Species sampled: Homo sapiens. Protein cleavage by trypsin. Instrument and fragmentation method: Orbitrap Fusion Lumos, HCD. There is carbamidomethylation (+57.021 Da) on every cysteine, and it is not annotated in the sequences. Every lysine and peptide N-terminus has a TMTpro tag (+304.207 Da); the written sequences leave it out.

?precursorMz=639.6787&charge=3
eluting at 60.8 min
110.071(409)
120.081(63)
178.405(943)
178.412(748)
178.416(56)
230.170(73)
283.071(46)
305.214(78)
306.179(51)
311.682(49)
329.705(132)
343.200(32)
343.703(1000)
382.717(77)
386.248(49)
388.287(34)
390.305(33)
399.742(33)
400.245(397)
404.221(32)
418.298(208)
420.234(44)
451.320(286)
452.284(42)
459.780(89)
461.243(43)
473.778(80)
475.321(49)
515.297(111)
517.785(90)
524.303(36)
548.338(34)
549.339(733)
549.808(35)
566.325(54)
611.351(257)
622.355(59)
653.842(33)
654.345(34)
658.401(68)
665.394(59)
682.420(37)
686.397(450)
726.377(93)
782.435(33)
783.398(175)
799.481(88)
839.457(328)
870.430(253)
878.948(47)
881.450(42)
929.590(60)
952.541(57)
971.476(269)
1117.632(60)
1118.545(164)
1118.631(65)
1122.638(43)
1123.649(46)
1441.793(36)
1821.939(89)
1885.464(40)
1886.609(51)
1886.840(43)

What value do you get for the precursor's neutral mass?
Subtract 1.00728 from the m/z and multiply the result by 3: 1916.014 Da.

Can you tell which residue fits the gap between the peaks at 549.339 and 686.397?
That is a gap of 137.058, so it matches histidine (H) (residue mass 137.059).

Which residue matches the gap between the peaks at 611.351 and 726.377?
Observed difference: 115.026. Matching residue: aspartate (D). Residue mass: 115.027.

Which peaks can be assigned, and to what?
451.320 y1+ +K
611.351 y2+ +C
306.179 y2++
726.377 y3+ +D
783.398 y4+ +G
870.430 y5+ +S
971.476 y6+ +T
1118.545 y7+ +F
418.298 b1+ +L
549.339 b2+ +M
686.397 b3+ +H
343.703 b3++
799.481 b4+ +L
400.245 b4++
473.778 b5++ +F
524.303 b6++ +T
653.842 b9++ +SGD
515.297 b6-H2O++
390.305 a1+
658.401 a3+
110.071 immonium H
120.081 immonium F
305.214 whole tag
654.345 b9++ iso1

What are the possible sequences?
1. LMHLFTSGDCK (confidence 99%)